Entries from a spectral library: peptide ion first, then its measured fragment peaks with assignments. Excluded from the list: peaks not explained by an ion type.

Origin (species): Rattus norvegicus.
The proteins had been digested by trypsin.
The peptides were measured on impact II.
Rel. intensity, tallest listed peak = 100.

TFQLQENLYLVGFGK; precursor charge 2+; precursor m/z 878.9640
[186.12] 15 = y2-H2O+
[204.13] 33 = y2+
[221.13] 66 = a2+
[249.12] 36 = b2+
[377.18] 23 = b3+
[408.22] 100 = y4+
[507.29] 35 = y5+
[620.37] 23 = y6+
[783.44] 16 = y7+
[1010.56] 17 = y9+
[1139.62] 17 = y10+
Confidence: confident, 99%